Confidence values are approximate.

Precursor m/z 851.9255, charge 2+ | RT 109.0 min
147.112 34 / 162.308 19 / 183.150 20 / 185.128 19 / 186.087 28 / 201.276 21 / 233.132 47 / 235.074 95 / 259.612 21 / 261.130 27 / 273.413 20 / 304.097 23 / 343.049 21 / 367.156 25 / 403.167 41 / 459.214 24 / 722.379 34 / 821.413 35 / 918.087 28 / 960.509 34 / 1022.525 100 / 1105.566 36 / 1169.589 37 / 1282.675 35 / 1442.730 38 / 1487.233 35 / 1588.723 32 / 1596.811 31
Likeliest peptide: M(ox)SSVLFTEAM(ox)SQVLK, probability 90%
Mods: oxidation on M1 and oxidation on M10
Molecular formula: C73H123N17O25S2
Calculated mass: 1701.8317 Da
Cleavages seen: 5 of 14
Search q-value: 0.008
Measured neutral mass: 1701.836 Da
Peak assignments:
y1	147.112
b2	235.074
b3-H2O	304.097
b4-H2O	403.167
y9	1022.525
y10	1169.589
y11	1282.675

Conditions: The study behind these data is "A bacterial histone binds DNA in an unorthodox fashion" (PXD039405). Recorded for this sample: organism: Bdellovibrio bacteriovorus; material: cells; extract: whole cell extract; method: Q Exactive, HCD, 120 min gradient. The digest was prepared with trypsin. Ion dissociation was performed by HCD.